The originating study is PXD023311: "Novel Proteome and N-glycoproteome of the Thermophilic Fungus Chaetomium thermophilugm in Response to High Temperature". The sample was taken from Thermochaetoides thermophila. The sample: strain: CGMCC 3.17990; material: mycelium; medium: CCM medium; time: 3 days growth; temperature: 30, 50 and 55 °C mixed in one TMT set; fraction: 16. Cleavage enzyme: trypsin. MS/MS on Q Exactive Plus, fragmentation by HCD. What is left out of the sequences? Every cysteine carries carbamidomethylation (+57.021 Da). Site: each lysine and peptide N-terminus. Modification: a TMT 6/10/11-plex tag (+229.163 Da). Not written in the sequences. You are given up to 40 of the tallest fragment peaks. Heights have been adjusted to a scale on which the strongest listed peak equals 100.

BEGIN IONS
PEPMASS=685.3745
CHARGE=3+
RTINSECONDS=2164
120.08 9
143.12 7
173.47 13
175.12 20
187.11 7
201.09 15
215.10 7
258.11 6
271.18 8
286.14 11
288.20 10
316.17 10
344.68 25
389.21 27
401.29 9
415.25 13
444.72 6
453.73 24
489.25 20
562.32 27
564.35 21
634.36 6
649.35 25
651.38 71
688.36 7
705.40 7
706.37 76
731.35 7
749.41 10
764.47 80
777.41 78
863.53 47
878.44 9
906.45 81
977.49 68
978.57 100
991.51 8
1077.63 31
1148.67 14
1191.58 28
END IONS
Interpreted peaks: 906.45 [b7], 764.47 [y6], 777.41 [b6], 706.37 [b5], 651.38 [y5], 977.49 [b8], 863.53 [y7], 1077.63 [y9], 1191.58 [b10], 562.32 [b3], 649.35 [b4], 564.35 [y4], 175.12 [y1], 201.09 [internal-AE], 1148.67 [y10], 415.25 [b2], 286.14 [internal-AVD], 288.20 [y2], 749.41 [a6], 120.08 [immonium F], 401.29 [y3], 271.18 [y2-NH3], 688.36 [b5-H2O], 215.10 [internal-VD], 187.11 [internal-VD-CO], 258.11 [internal-GAE], 634.36 [y5-NH3]
Putative peptide: NAFSGAEAVDVLSYIIR (99%)
Modified residues: only the fixed ones; Formula: C90[13C]4H149N22[15N]O28; Calculated mass: 2053.1047 Da; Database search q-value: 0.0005; Stretches of unproven order: N1-A2, V9-D10